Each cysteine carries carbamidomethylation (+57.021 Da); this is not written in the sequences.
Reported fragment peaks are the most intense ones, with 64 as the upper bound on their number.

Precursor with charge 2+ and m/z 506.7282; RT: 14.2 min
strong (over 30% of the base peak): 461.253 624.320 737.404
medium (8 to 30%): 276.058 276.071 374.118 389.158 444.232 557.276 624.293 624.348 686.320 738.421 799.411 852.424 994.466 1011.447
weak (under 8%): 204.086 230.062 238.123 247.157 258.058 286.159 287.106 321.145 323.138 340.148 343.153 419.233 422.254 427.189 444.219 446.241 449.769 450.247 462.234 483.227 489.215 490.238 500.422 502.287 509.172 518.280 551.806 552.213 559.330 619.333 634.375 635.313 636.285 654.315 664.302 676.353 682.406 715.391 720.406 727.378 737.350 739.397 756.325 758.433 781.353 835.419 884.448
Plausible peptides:
* CDLYGQTR, probability 99%
Mods: only the fixed ones
Elemental formula: C41H65N13O15S
Monoisotopic mass: 1011.4444 Da
Backbone bonds with an ion: 4 of 7
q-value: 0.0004
Taxon: Arabidopsis thaliana
Precursor neutral mass: 1011.442 Da
Residues whose order the peaks leave open: G5-R8
Annotated peaks:
  258.058 b2-H2O
  276.071 b2
  389.158 b3
  444.219 y4-NH3
  461.253 y4
  552.213 b4
  624.320 y5
  737.404 y6
  835.419 y7-NH3
  852.424 y7

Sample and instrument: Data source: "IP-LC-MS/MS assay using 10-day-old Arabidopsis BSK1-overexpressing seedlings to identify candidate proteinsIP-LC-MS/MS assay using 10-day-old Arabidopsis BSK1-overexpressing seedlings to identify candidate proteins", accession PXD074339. Derived from Arabidopsis thaliana. Recorded for this sample: material: seedlings; time: 10 days; extract: anti-GFP immunoprecipitation. Enzyme used for proteolysis: trypsin. The instrument was timsTOF Pro, and the fragmentation method was CID.